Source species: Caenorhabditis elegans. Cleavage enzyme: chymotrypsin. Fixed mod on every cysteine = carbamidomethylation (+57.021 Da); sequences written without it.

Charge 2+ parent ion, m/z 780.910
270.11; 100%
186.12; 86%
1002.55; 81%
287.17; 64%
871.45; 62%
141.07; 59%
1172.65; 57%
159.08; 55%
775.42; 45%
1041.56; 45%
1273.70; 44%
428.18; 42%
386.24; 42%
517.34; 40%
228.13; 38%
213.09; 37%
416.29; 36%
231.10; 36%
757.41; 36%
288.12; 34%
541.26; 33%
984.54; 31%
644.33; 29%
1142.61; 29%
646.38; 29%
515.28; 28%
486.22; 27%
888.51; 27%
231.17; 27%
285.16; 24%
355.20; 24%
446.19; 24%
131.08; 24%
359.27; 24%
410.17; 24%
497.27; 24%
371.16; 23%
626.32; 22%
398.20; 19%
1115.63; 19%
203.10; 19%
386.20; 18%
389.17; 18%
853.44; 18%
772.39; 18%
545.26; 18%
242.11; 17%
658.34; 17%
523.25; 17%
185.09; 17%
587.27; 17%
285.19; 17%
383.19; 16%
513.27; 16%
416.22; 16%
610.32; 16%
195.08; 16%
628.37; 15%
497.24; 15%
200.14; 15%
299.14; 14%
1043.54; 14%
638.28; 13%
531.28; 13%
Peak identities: 270.11: b(3)-H2O, 186.12: GK internal, 1002.55: y(9), 287.17: TGK internal, 141.07: b(2)-H2O, 1172.65: y(11), 159.08: b(2), 775.42: y(7), 1273.70: y(12), 428.18: b(5)-H2O, 386.24: TGKV internal, 517.34: y(5), 228.13: IN internal, 213.09: TE-H2O internal, 416.29: y(4), 231.10: TE internal, 757.41: y(7)-H2O, 288.12: b(3), 541.26: b(6)-H2O, 984.54: y(9)-H2O, 646.38: y(6), 486.22: NLEE internal, 888.51: y(8), 231.17: y(2), 285.16: GIN internal, 446.19: b(5), 131.08: a(2), 359.27: y(3), 371.16: b(4)-H2O, 1115.63: y(10), 203.10: TE-CO internal, 386.20: TGIN internal, 389.17: b(4), 285.19: GKV internal, 416.22: ETGK internal, 628.37: y(6)-H2O, 200.14: IN-CO internal
Rank 1: GTETGINLEETGKVL
Confidence in the match: 0.99
PTMs: none
Bonds covered: 12 of 14
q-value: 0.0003
Source protein: ATP synthase subunit alpha, mitochondrial (atp-1, Q9XXK1)
Species: Caenorhabditis elegans
Residues the ladder does not order: G1-T2, V14-L15